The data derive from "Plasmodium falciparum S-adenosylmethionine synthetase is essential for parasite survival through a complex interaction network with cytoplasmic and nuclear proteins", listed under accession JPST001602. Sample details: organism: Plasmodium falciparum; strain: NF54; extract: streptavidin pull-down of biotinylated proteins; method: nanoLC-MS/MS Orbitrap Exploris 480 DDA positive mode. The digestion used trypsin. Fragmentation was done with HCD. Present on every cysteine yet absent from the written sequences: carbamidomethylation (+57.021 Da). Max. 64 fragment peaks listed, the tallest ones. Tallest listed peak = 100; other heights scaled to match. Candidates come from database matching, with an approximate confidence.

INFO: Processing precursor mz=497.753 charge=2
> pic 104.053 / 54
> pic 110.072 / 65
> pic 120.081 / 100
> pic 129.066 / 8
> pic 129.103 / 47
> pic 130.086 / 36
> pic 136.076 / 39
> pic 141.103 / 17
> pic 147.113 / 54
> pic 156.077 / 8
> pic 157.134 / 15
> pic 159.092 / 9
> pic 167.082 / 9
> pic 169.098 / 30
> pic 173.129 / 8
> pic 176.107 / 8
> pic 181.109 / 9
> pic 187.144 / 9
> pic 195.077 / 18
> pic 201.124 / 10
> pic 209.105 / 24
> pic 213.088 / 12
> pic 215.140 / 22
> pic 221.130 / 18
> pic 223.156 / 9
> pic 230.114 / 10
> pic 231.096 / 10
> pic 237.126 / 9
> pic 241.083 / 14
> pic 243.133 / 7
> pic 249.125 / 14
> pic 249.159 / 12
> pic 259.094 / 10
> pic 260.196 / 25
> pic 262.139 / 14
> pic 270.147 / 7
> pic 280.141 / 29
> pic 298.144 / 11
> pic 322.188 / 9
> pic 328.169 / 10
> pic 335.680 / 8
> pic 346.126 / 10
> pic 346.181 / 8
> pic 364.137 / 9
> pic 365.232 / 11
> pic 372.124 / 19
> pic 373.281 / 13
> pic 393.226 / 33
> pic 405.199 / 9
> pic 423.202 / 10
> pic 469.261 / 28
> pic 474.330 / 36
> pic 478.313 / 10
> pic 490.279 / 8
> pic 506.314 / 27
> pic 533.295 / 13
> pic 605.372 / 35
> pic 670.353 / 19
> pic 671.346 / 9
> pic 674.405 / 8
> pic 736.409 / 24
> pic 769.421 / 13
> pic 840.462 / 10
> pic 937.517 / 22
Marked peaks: y1 +K (147.113), y2 +L (260.196), y3 +L (373.281), y4 +T (474.330), y5 +M (605.372), y6 +M (736.409), b2 +EE (259.094), y1-18 (129.103), y1-17 (130.086), b2-18 (241.083), b3-18 (372.124), a2 (231.096), int MTL-18 (328.169), int MMT-18 (346.126), int MTL (346.181), int MMT (364.137), imm(M) (104.053)
Candidates, best first:
1. EEMMTLLK (0.99)
Modified residues: none
Calculated mass: 993.4875 Da
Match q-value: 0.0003
Residues the ladder does not order: none